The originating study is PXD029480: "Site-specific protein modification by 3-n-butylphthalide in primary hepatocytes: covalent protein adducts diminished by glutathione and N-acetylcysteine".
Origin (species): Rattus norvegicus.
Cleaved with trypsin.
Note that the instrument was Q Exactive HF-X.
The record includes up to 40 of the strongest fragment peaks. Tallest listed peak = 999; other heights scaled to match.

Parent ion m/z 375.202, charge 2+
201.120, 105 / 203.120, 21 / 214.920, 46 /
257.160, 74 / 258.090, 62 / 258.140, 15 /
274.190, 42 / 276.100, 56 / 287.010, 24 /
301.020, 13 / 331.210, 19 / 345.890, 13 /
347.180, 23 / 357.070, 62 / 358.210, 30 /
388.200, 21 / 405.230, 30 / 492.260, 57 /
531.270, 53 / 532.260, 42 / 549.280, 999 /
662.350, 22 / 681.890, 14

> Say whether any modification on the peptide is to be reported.
No modification to report.

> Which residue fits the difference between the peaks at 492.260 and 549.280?
Gap 57.020: glycine (G), residue mass 57.021.

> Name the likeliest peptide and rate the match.
SLGSMVR (prob. 0.95)

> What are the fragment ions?
  201.120 b(2)
  257.160 y(2)-NH3
  258.090 GSM-H2O internal
  258.140 b(3)
  274.190 y(2)
  276.100 GSM internal
  388.200 y(3)-NH3
  405.230 y(3)
  492.260 y(4)
  531.270 y(5)-H2O
  532.260 y(5)-NH3
  549.280 y(5)

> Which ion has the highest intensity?
For m/z 549.280, the assignment is y(5): the last 5 residues (GSMVR), charge 1+.